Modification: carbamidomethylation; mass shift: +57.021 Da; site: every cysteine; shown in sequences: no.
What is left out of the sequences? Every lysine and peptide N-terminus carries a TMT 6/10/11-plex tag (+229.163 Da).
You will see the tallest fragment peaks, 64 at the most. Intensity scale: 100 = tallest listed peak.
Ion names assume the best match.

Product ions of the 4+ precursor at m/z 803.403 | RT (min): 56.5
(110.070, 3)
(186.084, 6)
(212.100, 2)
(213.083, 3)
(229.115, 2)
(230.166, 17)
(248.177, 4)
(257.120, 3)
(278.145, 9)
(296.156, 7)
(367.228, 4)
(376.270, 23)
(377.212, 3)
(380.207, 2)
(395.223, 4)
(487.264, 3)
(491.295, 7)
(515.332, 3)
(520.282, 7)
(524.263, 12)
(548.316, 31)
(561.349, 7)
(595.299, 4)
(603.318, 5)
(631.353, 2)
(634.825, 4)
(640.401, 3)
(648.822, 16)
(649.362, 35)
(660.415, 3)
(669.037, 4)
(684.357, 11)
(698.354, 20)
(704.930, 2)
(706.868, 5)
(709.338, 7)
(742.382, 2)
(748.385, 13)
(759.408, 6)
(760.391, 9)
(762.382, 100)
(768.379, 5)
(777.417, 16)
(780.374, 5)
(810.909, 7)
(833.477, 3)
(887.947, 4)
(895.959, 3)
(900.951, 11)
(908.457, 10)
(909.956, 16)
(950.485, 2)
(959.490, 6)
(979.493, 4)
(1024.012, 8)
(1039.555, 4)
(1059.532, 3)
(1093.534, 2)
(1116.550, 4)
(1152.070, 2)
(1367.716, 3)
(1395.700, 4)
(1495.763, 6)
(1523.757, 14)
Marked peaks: 376.270: y1 +K; 491.295: y2 +D; 548.316: y3 +G; 649.362: y4 +T; 777.417: y5 +Q; 908.457: y6 +M; 979.493: y7 +A; 1093.534: y8 +N; 487.264: b2 +QE; 1039.555: b7; 520.282: b7^2; 648.822: b9^2 +PC; 1395.700: b10 +V; 698.354: b10^2; 1523.757: b11 +Q; 762.382: b11^2; 810.909: b12^2 +P; 909.956: b14^2 +PT; 959.490: b15^2 +V; 1024.012: b16^2 +E; 1059.532: b17^2 +A; 1116.550: b18^2 +N; 1152.070: b19^2 +A; 631.353: y4-18; 759.408: y5-18; 760.391: y5-17; 380.207: y5-18^2; 900.951: b14-18^2; 950.485: b15-18^2; 1367.716: a10; 1495.763: a11; 186.084: int(AN); 229.115: int(EV); 257.120: int(ANA); 278.145: int(PPT-18); 296.156: int(PPT); 395.223: int(PPTV); 524.263: int(PPTVE); 595.299: int(PPTVEA); 230.166: intact tag
Putative peptide: QEVREPAPCVQPPTVEANAMQTGDK (secure)
Matched intensity: 81%
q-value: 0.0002
Taxon: Mus musculus

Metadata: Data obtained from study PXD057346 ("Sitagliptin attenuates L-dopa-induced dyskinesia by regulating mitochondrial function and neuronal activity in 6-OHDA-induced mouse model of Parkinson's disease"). The origin of the sample is Mus musculus. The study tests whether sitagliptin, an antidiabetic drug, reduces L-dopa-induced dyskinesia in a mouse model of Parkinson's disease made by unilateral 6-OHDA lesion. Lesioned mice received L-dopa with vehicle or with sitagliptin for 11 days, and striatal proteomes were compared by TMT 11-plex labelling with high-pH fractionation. Recorded for this sample: run type: fraction series; material: striatum; mixed conditions: vehicle + L-dopa and sitagliptin + L-dopa; fraction: fraction 07. Peptides were generated by digestion with trypsin. Instrument: Orbitrap Exploris 240 (fragmentation by HCD).